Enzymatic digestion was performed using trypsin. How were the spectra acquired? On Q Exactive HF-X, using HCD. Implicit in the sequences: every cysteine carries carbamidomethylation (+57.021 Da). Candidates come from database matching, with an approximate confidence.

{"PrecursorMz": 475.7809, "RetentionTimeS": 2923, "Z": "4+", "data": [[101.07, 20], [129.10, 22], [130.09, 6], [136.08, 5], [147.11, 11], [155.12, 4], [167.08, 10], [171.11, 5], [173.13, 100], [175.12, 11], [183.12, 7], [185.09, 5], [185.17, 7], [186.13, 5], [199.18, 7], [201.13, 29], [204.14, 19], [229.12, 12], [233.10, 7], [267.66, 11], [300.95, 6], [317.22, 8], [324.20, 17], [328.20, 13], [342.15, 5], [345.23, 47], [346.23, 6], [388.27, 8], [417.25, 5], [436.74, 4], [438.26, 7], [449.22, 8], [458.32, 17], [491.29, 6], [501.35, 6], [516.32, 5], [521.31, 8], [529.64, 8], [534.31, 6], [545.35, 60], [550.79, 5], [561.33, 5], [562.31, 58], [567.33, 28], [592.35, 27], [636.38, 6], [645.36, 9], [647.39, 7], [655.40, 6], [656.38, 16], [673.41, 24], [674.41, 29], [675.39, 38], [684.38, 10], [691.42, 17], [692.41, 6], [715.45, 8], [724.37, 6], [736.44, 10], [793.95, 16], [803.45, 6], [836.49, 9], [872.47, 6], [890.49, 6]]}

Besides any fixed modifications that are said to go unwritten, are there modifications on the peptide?
The answer is no.

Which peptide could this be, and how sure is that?
1) TVLDSLKENGKDVIAIGK (prob. 99%)

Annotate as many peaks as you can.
{"y1+": 147.11, "y2+": 204.14, "y3+": 317.22, "y5+": 501.35, "y7+": 715.45, "y12++": 636.38, "y14++": 736.44, "y14+++": 491.29, "y15++": 793.95, "y15+++": 529.64, "y16+++": 567.33, "b2+": 201.13, "y1-H2O+": 129.10, "y1-NH3+": 130.09, "y2-H2O+": 186.13, "b2-H2O+": 183.12, "a2+": 173.13}